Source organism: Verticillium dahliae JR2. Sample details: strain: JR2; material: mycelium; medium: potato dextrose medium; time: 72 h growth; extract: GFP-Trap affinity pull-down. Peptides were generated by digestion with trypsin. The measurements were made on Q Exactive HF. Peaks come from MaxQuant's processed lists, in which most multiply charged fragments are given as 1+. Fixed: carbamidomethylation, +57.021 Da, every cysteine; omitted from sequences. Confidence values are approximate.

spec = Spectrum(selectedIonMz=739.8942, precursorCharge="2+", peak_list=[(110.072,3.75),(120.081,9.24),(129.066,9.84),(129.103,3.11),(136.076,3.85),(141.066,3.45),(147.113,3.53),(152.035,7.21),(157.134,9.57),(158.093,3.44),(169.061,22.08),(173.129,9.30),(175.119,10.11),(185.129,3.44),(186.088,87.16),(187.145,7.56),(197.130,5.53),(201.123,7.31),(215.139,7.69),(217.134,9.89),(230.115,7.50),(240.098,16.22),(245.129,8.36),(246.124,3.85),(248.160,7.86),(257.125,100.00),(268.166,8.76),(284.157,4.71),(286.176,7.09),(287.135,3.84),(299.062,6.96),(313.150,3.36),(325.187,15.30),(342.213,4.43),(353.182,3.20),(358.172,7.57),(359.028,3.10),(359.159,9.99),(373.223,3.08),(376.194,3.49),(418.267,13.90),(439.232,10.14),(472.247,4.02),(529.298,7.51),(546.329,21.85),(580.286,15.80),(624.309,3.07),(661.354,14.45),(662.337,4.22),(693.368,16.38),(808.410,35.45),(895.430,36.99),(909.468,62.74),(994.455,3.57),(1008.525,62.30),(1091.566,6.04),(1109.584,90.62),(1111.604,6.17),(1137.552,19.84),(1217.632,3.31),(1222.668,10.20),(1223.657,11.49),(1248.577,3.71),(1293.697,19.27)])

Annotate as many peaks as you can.
147.11 (y1); 248.16 (y2); 418.27 (y4); 546.33 (y5); 661.35 (y6); 909.47 (y8); 1109.58 (y10); 1222.67 (y11); 1293.70 (y12); 186.09 (b2); 257.13 (b3); 129.10 (y1-H2O); 529.30 (y5-NH3); 1091.57 (y10-H2O); 169.06 (b2-NH3); 240.10 (b3-NH3); 353.18 (b4-NH3); 158.09 (a2); 157.13 (internal-AI-CO); 173.13 (internal-TV-CO); 185.13 (internal-AI); 187.15 (internal-IT-CO); 197.13 (internal-IT-H2O); 201.12 (internal-TV); 215.14 (internal-IT); 268.17 (internal-AIT-H2O); 286.18 (internal-AIT); 120.08 (Imm-F)

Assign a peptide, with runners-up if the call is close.
GQAITVTFDQGLTK [confident]

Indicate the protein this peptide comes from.
Phosphoribosylformylglycinamidine synthase (BJF96_g5979, A0AA44WK57), residues 117 to 130; the same sequence is also encoded elsewhere (other genes: 1).

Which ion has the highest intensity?
m/z 257.125 is b3: the first 3 residues (GQA), charge 1+.

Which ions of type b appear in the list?
b2 and b3.